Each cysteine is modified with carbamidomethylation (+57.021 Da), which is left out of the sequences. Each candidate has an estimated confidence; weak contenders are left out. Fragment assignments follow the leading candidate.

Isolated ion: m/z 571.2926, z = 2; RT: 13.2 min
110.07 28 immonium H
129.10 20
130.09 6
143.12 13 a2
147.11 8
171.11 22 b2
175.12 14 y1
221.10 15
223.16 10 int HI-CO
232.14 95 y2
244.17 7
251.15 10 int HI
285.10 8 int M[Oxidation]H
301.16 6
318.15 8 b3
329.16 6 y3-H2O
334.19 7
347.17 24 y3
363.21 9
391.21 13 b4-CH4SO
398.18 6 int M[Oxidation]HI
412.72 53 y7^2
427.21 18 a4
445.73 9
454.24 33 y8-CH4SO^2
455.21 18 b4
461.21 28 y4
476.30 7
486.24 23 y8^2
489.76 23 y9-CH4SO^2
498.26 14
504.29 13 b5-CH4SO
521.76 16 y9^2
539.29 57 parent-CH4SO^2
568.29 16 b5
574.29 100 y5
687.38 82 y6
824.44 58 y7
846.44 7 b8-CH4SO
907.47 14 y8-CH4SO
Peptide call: VAM[Oxidation]HILNN[Deamidated]GR (prob. 0.99)
Elemental formula: C47H80N16O15S
Monoisotopic mass: 1140.5710 Da
Error: -0.3 ppm
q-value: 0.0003
Source protein: Very long-chain specific acyl-CoA dehydrogenase, mitochondrial (ACADVL, P49748)

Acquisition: Sample from Homo sapiens. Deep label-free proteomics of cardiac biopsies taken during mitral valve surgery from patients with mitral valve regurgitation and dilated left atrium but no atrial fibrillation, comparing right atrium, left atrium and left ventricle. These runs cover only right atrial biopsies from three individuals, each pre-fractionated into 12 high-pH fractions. The sample: material: right atrium biopsy; clinical group: mitral valve regurgitation; fraction: 4. Enzyme used for proteolysis: trypsin. Instrument used: Q Exactive. Fragmentation used: HCD.